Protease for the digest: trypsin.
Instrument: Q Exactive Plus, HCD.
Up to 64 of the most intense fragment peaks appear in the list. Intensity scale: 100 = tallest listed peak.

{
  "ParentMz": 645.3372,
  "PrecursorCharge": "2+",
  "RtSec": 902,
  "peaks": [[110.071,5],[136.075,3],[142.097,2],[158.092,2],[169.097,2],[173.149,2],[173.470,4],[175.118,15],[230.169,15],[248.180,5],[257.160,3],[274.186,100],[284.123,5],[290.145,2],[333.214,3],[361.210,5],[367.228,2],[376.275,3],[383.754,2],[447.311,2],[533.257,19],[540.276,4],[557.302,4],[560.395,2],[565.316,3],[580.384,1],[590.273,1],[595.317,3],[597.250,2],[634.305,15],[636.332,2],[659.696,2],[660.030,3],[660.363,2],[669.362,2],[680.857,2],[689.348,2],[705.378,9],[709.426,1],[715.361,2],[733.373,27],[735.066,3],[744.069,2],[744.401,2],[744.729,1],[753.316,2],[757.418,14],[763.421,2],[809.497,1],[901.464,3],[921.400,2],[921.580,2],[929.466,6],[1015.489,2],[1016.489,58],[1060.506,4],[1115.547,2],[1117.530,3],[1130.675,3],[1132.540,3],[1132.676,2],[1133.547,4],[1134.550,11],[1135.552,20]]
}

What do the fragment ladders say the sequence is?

Precursor m/z 645.3372 at 2+ works out to 1288.660 Da neutral mass.

y series from the C-terminal end, starting value H2O + H+ (19.018):
y1 175.118: +156.100 = R
y2 274.186: +99.068 = V
y 557.302: +283.116 = maybe P + W; order not shown
y 757.418: +200.116 = maybe L/I + S, or T + V; order not shown
y 929.466: +172.048 = maybe D + G; order not shown
Subtract the last y ion from the whole peptide (MH+): 360.20 = M with the terminal +229.16

b fragments, read from the N-terminus, starting with one proton (1.007):
b1 361.210: +360.203 = M with the terminal +229.16
b3 533.257: +172.047 = maybe D + G; order not shown
b4 634.305: +101.048 = T
b5 733.373: +99.068 = V
b7 901.464: +168.091 = maybe A + P; order not shown
b8 1016.489: +115.025 = D
b9 1115.547: +99.058 = V
Taking water and the last b ion from MH+ leaves 156.11 = R

What the steps support is (+229.16)-M[172.047]TV[168.091]DVR; they leave the rest open.

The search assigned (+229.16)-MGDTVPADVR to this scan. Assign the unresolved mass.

172.047 Da is GD, whose residues add up to 172.048.
168.091 Da is PA, whose residues add up to 168.090.
Calculated mass 1288.665 Da; observed 1288.660 Da.

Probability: 0.99
Peak identities: 158.092 [y1-NH3]; 169.097 [internal PA]; 175.118 [y1]; 230.169 [tag ion]; 257.160 [y2-NH3]; 274.186 [y2]; 284.123 [internal PAD]; 333.214 [a1]; 361.210 [b1]; 533.257 [b3]; 540.276 [y5-NH3]; 557.302 [y5]; 634.305 [b4]; 636.332 [p-H2O 2+]; 705.378 [a5]; 715.361 [b5-H2O]; 733.373 [b5]; 757.418 [y7]; 901.464 [b7]; 929.466 [y9]; 1016.489 [b8]; 1115.547 [b9]